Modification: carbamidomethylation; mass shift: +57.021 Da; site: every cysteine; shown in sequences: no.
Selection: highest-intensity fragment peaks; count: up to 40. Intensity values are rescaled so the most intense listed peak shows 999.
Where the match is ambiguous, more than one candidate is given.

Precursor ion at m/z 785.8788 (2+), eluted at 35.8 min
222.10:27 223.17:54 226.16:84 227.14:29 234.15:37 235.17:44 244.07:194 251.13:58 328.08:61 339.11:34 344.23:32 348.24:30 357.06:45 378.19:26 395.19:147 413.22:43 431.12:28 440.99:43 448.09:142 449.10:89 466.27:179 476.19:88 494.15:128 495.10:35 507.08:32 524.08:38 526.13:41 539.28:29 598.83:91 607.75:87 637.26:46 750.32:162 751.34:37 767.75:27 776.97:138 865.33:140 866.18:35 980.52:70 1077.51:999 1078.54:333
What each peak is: y3 = 395.19; y5 = 637.26; y6 = 750.32; y7 = 865.33; y8 = 980.52; y9 = 1077.51; y9 2+ = 539.28; y10 2+ = 607.75; b2 = 244.07; b3 = 357.06; b4 = 494.15; y3-NH3 = 378.19; y4-NH3 = 507.08; y10-H2O 2+ = 598.83; b2-H2O = 226.16; b3-H2O = 339.11; b4-H2O = 476.19; a4 = 466.27; precursor-H2O 2+ = 776.97; b4 isotope = 495.10; y6 isotope = 751.34; y7 isotope = 866.18; y9 isotope = 1078.54
Proposed sequence: ENLHPDDLIEGYR
Probability: 99%
Formula: C68H103N19O24
Precursor mass error: +0.5 ppm
Matched intensity: 79%
Bonds covered: 8 of 12
Order taken from the database: E1-N2, I9-E10, G11-R13

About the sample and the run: The sample originates from Bacillus subtilis subsp. subtilis NCIB 3610 = ATCC 6051 = DSM 10. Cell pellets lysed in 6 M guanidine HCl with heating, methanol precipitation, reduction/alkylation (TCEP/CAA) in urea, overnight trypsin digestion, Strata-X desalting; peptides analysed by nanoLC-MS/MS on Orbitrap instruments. Experimental condition: strain: NCIB 3610; material: pellicle biofilm cells; time: 28 h. Proteolysis was carried out with trypsin. Fragmentation method: HCD. Low-resolution MS/MS; allow 0.5 m/z on fragment masses.